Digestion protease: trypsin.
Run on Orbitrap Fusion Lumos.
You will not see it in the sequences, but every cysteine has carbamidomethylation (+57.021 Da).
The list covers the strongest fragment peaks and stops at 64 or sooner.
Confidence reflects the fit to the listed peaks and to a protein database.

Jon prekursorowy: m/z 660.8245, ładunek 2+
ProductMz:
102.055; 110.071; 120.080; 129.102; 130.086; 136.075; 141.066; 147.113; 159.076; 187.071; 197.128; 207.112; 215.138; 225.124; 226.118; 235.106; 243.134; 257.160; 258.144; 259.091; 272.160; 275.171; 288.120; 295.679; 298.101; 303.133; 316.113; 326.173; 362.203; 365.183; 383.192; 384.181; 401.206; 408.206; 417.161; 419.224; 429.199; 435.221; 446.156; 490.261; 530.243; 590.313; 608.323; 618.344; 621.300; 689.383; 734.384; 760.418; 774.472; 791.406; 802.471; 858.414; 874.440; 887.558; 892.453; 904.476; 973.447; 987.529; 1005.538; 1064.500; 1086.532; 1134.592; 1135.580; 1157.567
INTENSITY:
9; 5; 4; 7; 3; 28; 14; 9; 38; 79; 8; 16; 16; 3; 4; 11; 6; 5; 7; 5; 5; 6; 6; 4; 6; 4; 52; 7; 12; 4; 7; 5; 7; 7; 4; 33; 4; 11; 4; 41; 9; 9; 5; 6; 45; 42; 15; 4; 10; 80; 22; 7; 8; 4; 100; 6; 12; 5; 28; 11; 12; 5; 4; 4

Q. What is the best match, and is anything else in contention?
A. GEELTGLMAGSQK (prob. 99%)

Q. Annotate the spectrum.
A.
102.06: immonium E
129.10: y1-H2O
130.09: y1-NH3
147.11: y1
159.08: a2
187.07: b2
197.13: internal LT-H2O
215.14: internal LT
225.12: internal EL-H2O
243.13: internal EL
257.16: y2-H2O
258.14: y2-NH3
259.09: internal EE
272.16: internal LTG
275.17: y2
288.12: a3
298.10: b3-H2O
316.11: b3
362.20: y3
419.22: y4
429.20: b4
490.26: y5
530.24: b5
621.30: y6
734.38: y7
791.41: y8
874.44: y9-H2O
892.45: y9
987.53: y10-H2O
1005.54: y10

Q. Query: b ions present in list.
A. b2, b3, b4 and b5.